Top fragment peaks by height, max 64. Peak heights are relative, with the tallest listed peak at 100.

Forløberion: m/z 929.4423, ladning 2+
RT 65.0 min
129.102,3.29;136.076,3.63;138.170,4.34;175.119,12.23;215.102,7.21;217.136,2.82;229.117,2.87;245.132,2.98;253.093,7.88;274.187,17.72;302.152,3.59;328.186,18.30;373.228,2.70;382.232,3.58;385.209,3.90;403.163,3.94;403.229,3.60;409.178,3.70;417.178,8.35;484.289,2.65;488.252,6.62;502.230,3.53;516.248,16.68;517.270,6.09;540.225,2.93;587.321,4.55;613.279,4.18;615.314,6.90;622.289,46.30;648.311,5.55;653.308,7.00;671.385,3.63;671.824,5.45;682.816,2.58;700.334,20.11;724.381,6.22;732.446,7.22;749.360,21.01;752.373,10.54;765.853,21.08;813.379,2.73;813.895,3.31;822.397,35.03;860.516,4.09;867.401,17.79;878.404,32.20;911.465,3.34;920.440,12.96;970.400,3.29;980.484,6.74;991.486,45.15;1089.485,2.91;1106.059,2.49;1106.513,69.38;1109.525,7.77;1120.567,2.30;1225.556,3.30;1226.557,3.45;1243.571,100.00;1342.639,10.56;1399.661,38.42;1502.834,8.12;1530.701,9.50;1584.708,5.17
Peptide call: VDLMGVHDIETMNEVR
Match confidence: 0.99
Other contenders: none close
Formula: C77H128N22O27S2 | Theoretical neutral mass: 1856.8761 Da | Backbone bonds with an ion: 14 of 15 | Source protein: Pullulanase, type I (pulA, D8DXY8) | Residues: 309-324 | Observed mass: 1856.870 Da | Order taken from the database: V1-D2
Assignments:
ion	m/z
y1+	175.119
b2+	215.102
int LM-CO	217.136
int DL	229.117
int LM	245.132
int HD	253.093
y2+	274.187
int LMG	302.152
b3+	328.186
y3+	403.229
int DLMG	417.178
a5+	488.252
b5+	516.248
y4+	517.270
a6+	587.321
y10-H2O++	613.279
b6+	615.314
y10++	622.289
y5+	648.311
y11++	671.824
y12++	700.334
a7+	724.381
y6+	749.360
b7+	752.373
y13++	765.853
y14++	822.397
b8+	867.401
y7+	878.404
parent-H2O++	920.440
b9+	980.484
y8+	991.486
y9-NH3+	1089.485
y9+	1106.513
b10+	1109.525
y10-H2O+	1225.556
y10-H2O+ M+1	1226.557
y10+	1243.571
y11+	1342.639
y12+	1399.661
y13+	1530.701
b14+	1584.708

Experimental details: The origin of the sample is Segatella baroniae B14. Experimental condition: strain: B14; material: cells; medium: M2-B. Peptides were generated by digestion with trypsin. Instrument: Q Exactive HF, HCD.